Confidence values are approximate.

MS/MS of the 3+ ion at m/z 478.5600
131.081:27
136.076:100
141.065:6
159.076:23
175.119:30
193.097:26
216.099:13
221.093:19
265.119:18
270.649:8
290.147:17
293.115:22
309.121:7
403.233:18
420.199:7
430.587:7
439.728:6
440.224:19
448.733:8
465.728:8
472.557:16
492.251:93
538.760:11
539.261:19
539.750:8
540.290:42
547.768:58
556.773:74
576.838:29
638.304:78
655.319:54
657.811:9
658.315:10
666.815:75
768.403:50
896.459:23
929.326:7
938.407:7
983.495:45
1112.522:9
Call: TGYESQLDHLDR (confident)
Chemical formula: C60H92N18O23
Theoretical neutral mass: 1432.6583 Da
Error: -0.1 ppm
Matched intensity: 89%
Bonds covered: 11 of 11
Protein match: Uncharacterized protein (FEAC_07740, A0A0D8FVP2)
Position in protein: 9-20
Organism: Ferrimicrobium acidiphilum
Cleavage: one end was not made by the enzyme
Residues the ladder does not order: none
Assigned peaks:
136.08 Imm-Y
492.25 y8++
638.30 y10++
666.82 y11++
556.77 y9++
547.77 y9-H2O++
655.32 y5
768.40 y6
983.50 y8
540.29 y4
175.12 y1
131.08 a2
193.10 int(GY-CO)
159.08 b2
896.46 y7
293.12 int(YE)
221.09 int(GY)
440.22 y7-NH3++
265.12 int(YE-CO)
403.23 y3
290.15 y2
472.56 p-H2O+++
216.10 int(SQ)
658.32 y11-H2O++ M+1
657.81 y11-H2O++
448.73 y7++
270.65 y4++
141.07 b2-H2O
439.73 y7-H2O++

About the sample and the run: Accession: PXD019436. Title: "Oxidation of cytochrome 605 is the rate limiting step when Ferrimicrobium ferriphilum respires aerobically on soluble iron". The sample was taken from Ferrimicrobium acidiphilum DSM 19497. The sample: strain: DSM 19497; material: cells. Peptides were generated by digestion with trypsin. MS2 spectra: HCD, acquired on Orbitrap Fusion.